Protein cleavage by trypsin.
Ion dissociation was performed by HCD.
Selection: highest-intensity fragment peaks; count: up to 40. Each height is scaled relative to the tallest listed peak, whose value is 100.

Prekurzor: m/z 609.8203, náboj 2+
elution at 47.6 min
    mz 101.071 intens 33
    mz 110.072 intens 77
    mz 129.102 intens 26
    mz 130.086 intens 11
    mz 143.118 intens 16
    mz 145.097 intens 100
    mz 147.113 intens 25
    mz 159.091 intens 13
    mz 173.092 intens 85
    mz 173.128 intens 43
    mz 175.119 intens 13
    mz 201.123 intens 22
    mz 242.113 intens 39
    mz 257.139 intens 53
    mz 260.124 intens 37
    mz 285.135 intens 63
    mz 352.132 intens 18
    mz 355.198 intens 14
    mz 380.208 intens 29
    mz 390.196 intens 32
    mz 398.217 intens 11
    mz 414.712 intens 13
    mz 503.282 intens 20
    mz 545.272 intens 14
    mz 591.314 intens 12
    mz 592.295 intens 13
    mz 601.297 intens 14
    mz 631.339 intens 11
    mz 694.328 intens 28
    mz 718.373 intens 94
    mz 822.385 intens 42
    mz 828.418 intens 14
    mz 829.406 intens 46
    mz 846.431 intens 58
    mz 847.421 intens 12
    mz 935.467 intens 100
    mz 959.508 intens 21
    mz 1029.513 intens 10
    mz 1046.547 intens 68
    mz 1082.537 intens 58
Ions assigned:
  147.113 y1 +K
  390.196 y3 +NE
  503.282 y4 +L
  631.339 y5 +Q
  718.373 y6 +S
  846.431 y7 +Q
  959.508 y8 +L
  1046.547 y9 +S
  173.092 b2 +TA
  260.124 b3 +S
  129.102 y1-H2O
  130.086 y1-NH3
  828.418 y7-H2O
  829.406 y7-NH3
  414.712 y7-H2O 2+
  1029.513 y9-NH3
  242.113 b3-H2O
  355.198 b4-H2O
  145.097 a2
  173.128 internal-SL-CO
  201.123 internal-SL
  101.071 Q immonium
Plausible peptides: {"TASLQSQLNEK": 0.99}
Modifications: none
Formula: C50H87N15O20
Error: +0.7 ppm
Intensity explained: 58%
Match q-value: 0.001
Peptide ends: one end was not made by the enzyme
Stretches of unproven order: T1-A2, N9-E10